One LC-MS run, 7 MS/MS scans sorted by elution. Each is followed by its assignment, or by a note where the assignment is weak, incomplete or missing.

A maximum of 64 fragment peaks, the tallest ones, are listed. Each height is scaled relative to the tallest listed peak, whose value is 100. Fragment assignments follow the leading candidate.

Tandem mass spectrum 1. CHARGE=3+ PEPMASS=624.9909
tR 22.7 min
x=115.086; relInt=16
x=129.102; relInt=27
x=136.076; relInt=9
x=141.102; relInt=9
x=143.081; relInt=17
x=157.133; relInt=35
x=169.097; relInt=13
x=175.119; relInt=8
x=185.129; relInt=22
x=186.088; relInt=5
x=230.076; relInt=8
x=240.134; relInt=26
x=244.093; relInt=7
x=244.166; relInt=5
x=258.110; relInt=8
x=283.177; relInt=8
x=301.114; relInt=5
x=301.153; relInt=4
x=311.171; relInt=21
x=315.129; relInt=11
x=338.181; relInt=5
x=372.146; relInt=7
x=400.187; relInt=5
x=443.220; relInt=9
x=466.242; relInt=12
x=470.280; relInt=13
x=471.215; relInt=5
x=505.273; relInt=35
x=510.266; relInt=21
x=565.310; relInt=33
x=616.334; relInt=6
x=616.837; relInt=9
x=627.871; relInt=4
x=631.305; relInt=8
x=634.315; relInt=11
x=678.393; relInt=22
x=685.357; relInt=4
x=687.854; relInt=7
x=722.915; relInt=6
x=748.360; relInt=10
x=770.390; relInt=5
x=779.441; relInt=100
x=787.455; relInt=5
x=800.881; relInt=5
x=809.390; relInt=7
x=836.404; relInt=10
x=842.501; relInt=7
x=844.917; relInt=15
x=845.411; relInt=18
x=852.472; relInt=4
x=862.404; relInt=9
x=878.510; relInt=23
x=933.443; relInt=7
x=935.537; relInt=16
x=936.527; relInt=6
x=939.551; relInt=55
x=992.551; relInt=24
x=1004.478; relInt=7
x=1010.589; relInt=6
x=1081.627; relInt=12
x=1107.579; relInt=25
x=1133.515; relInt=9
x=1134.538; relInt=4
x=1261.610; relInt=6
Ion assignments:
  157.133 a2
  175.119 y1
  185.129 b2
  301.114 int NQ[Deamidated]G
  315.129 int ANE
  505.273 y5
  631.305 y12^2+
  634.315 y6
  687.854 y13^2+
  748.360 y7
  800.881 y15-NH3^2+
  809.390 y15^2+
  836.404 y16-NH3^2+
  844.917 y16^2+
  862.404 y8
  933.443 y9
  1004.478 y10
  1107.579 b11-H2O
  1133.515 y11
  1261.610 y12
Putative peptide: ALANEIKEAANNQ[Deamidated]GSSVR 85%
Explained intensity: 29%
Backbone bonds with an ion: 12 of 17
Protein match: Small ribosomal subunit protein uS7 (rpsG, B2UMU3)

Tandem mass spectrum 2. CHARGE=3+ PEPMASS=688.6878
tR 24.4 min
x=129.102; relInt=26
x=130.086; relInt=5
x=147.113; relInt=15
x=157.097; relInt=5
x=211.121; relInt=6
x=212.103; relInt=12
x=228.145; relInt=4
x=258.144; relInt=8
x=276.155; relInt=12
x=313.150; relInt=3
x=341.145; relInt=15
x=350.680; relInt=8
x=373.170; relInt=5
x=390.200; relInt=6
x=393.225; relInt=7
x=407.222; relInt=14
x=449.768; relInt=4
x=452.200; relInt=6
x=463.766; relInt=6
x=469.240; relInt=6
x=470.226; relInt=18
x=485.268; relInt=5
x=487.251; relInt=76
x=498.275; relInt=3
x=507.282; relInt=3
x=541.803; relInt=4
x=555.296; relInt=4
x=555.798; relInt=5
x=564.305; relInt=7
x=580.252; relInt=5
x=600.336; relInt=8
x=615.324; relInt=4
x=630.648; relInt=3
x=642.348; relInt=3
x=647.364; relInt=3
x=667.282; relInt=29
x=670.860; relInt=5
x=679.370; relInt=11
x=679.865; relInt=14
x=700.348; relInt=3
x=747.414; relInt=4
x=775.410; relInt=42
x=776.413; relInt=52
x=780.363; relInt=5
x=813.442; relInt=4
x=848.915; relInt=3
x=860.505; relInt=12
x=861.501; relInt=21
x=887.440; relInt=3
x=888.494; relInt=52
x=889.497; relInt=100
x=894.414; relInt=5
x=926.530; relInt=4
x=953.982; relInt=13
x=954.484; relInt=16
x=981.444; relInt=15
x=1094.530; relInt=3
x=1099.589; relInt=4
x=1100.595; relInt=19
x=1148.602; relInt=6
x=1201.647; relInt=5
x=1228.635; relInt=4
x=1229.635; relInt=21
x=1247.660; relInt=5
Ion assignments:
  129.102 a2
  157.097 b2
  485.268 b9^2+
  541.803 b10^2+
  580.252 y5
  642.348 b12^2+
  667.282 y6
  780.363 y7
  848.915 y15^2+
  894.414 y8
  953.982 y17^2+
  954.484 y17^2+ iso1
  981.444 y9
  1094.530 y10
Putative peptide: GVPLTHHNLLSNISQCSSR picked at isotope +1 99%
Explained intensity: 17%
Backbone bonds with an ion: 8 of 18
Protein match: AMP-dependent synthetase and ligase (Amuc_1720, B2UMI2)

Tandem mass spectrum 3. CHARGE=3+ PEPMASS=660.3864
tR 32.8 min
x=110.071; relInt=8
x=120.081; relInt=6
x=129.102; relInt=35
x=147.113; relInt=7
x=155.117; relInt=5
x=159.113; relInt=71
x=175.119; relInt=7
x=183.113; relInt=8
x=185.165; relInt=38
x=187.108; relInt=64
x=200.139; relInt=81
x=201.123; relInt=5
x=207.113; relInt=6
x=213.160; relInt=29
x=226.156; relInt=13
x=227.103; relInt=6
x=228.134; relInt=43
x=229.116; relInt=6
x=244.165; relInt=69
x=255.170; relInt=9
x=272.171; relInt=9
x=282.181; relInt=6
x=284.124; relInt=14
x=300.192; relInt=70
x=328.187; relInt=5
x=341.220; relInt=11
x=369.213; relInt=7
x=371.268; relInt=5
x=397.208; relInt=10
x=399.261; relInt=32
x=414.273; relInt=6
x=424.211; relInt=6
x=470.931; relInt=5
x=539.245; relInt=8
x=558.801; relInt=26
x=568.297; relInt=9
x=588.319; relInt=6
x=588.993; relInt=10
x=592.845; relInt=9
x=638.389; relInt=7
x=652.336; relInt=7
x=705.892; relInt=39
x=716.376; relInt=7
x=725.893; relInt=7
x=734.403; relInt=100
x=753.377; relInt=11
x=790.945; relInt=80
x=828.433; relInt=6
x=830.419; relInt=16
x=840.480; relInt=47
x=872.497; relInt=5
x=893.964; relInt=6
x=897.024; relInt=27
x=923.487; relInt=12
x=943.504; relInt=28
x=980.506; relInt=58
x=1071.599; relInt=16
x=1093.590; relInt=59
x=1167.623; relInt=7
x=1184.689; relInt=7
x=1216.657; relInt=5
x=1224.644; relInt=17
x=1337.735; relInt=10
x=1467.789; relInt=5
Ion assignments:
  129.102 y1-H2O
  147.113 y1
  159.113 a2
  185.165 int VI-CO
  187.108 b2
  200.139 int LN-CO
  213.160 int VI
  226.156 y2-H2O
  227.103 int PE
  228.134 int LN
  244.165 y2
  282.181 b3-H2O
  284.124 int GPE
  300.192 b3
  371.268 a4
  397.208 int IGPE
  399.261 b4
  414.273 y4
  588.319 y5
  592.845 y10^2+
  705.892 y12^2+
  716.376 y6
  725.893 y13-NH3^2+
  734.403 y13^2+
  790.945 y14^2+
  830.419 y7
  840.480 y15^2+
  897.024 y16^2+
  943.504 y8
  1071.599 y9
  1184.689 y10
  1467.789 y13
Putative peptide: SVIVIGPELKLNQC[Propionamide]GLPK 90%
Explained intensity: 73%
Backbone bonds with an ion: 14 of 17
Protein match: DNA-directed RNA polymerase subunit beta' (rpoC, B2UQY1)

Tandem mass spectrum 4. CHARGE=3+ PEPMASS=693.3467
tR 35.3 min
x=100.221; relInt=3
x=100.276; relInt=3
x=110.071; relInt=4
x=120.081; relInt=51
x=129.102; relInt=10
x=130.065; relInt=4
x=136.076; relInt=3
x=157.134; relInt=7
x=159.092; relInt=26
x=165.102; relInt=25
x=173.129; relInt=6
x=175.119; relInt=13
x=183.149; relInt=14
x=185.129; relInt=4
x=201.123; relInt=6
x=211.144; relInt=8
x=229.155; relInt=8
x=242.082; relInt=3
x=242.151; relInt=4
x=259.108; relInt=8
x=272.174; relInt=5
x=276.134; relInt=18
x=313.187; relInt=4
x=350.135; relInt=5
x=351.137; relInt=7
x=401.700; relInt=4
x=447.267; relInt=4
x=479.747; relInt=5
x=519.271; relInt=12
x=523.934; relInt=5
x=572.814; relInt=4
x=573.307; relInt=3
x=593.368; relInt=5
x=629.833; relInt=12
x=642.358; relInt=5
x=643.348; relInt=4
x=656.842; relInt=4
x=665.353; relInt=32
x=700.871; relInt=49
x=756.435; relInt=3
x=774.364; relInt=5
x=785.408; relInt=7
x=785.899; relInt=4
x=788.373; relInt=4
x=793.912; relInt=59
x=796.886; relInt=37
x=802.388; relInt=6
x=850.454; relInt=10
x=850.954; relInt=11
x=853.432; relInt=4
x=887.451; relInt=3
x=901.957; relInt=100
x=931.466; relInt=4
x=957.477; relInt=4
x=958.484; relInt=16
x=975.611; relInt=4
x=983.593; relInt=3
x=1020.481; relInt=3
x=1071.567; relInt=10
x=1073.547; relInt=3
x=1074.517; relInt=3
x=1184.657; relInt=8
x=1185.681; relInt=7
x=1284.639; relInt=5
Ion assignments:
  120.081 F immonium
  175.119 y1
  259.108 b2-NH3
  276.134 b2
  401.700 y7^2+
  519.271 y4
  788.373 y14-NH3^2+
  796.886 y14^2+
  802.388 y7
  853.432 y15^2+
  901.957 y16^2+
  957.477 y17-NH3^2+
Putative peptide: FQPLPGFRDFAPADC[Propionamide]AVR 40%

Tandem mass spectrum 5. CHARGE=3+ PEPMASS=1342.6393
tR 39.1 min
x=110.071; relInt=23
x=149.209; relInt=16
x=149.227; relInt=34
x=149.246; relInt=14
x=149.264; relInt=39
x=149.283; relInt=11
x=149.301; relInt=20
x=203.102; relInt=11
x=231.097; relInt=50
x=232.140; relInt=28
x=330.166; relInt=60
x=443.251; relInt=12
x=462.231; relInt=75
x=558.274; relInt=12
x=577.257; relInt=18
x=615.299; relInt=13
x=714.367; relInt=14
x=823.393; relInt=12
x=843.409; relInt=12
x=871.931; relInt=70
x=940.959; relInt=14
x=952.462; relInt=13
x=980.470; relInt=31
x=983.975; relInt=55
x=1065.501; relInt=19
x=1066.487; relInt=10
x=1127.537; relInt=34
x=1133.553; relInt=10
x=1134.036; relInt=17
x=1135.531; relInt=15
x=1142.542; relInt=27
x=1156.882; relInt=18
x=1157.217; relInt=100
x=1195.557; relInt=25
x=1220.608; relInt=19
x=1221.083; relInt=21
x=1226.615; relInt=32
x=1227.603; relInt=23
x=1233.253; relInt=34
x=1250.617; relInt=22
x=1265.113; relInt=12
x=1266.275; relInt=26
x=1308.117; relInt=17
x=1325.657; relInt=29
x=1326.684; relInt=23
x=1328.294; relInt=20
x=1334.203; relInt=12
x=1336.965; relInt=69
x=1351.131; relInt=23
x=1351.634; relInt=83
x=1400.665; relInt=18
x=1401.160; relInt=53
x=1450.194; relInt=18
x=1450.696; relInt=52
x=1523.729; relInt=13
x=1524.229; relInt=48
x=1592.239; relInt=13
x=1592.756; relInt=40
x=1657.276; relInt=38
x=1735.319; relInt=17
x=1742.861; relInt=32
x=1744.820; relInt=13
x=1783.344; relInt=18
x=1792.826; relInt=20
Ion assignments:
  110.071 H immonium
  203.102 a2
  231.097 b2
  232.140 y2
  330.166 b3
  443.251 b4
  462.231 y4
  558.274 b5
  577.257 y5
  615.299 b6
  714.367 b7
  823.393 y7
  843.409 b8
  871.931 y15^2+
  980.470 b9
  983.975 y17^2+
  1065.501 y9
  1127.537 b10
  1135.531 y20^2+
  1142.542 b21^2+
  1226.615 b11
  1250.617 y11
  1325.657 b12
  1336.965 prec-NH3^3+
  1351.131 y24^2+
  1400.665 y25^2+
  1401.160 y25^2+ iso1
  1450.194 y26^2+
  1450.696 y26^2+ iso1
  1523.729 y27^2+
  1592.239 y28^2+
  1742.861 y15
  1783.344 y32-H2O^2+
Putative peptide: TEVIDGVEHFVVSC[Propionamide]GITSDSHPFFTGKNQFVDTEGR 70%

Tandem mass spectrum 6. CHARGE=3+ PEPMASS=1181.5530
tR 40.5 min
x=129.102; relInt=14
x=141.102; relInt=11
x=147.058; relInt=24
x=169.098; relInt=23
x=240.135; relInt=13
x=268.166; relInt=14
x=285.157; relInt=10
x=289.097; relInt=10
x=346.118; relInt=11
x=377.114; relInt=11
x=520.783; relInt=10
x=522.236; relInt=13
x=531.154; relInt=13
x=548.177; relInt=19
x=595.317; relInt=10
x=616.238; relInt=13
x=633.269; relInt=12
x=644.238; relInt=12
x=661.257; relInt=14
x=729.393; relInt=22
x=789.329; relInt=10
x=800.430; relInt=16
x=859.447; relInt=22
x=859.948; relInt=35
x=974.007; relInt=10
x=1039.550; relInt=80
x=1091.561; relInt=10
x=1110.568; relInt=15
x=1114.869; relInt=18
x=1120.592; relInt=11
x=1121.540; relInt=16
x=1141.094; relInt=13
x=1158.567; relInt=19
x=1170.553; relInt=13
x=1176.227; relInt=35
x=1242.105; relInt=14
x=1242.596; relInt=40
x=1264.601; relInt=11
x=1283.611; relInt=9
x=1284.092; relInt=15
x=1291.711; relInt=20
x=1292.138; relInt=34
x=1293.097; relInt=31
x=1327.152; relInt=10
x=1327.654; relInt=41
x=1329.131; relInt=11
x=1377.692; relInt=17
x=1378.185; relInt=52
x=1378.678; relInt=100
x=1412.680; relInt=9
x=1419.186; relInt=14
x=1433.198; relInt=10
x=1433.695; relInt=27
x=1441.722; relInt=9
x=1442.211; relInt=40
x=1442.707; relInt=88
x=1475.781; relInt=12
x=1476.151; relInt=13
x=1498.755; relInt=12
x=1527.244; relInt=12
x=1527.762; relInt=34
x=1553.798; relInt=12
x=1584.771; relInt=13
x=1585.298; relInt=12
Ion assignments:
  129.102 y1-H2O
  377.114 b3
  531.154 b5-NH3
  548.177 b5
  633.269 a6
  644.238 b6-NH3
  661.257 b6
  789.329 b7
  859.447 y15^2+
  859.948 y15^2+ iso1
  1242.105 y21^2+
  1327.152 y23^2+
  1377.692 y24^2+
  1378.185 y24^2+ iso1
  1378.678 y24^2+ iso2
  1433.198 y25-NH3^2+
  1433.695 y25-NH3^2+ iso1
  1441.722 y25^2+
Putative peptide: SDC[Propionamide]NGLQTAVENYMLDNGRVPVAWSSREMTK 40%

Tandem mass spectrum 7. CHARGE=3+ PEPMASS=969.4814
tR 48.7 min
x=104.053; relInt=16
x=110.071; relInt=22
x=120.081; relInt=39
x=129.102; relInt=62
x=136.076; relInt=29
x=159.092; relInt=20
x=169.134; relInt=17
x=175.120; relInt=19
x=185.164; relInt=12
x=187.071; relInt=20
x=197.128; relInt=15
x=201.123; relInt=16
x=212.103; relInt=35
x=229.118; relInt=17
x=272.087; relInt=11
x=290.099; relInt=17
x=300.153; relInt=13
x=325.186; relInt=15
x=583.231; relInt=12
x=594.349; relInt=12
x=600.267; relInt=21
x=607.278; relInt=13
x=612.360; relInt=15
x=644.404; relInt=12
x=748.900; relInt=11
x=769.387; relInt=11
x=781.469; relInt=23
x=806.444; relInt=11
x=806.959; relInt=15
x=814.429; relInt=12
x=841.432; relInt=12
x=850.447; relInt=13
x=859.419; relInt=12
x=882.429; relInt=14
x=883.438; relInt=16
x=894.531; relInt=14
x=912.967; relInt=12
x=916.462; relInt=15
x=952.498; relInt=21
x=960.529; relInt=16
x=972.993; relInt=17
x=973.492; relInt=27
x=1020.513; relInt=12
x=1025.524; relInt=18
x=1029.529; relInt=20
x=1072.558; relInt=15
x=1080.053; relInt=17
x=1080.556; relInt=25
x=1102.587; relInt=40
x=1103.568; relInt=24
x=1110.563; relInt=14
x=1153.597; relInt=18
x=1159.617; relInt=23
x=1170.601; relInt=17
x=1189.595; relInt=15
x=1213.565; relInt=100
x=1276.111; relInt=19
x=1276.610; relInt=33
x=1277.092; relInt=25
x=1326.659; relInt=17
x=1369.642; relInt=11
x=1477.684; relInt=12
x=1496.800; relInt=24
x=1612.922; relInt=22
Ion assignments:
  104.053 M immonium
  110.071 H immonium
  120.081 F immonium
  175.120 y1
  187.071 b2
  300.153 b3
  583.231 b6-NH3
  600.267 b6
  644.404 y6
  748.900 y15^2+
  781.469 y7
  814.429 y16^2+
  841.432 y17-NH3^2+
  972.993 y19^2+
  973.492 y19^2+ iso1
  1020.513 y20-H2O^2+
  1029.529 y20^2+
  1080.053 y21^2+
  1080.556 y21^2+ iso1
  1153.597 y22^2+
  1496.800 y15
Putative peptide: DAIDNAFTIDMAMGGSSNTVLHTLAIAR picked at isotope +1 90%
Explained intensity: 31%
Backbone bonds with an ion: 11 of 27
Protein match: Dihydroxy-acid dehydratase (ilvD, B2UR52)

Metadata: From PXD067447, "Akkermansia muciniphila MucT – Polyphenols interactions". Sample organism: Akkermansia muciniphila ATCC BAA-835. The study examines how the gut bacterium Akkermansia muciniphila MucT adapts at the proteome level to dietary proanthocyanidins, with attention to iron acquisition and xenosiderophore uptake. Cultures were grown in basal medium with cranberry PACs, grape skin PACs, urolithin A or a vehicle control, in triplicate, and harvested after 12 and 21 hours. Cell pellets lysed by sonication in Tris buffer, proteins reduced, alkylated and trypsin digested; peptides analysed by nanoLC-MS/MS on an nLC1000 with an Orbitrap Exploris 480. Digestion protease: trypsin. Instrument: Orbitrap Exploris 480 (fragmentation by HCD).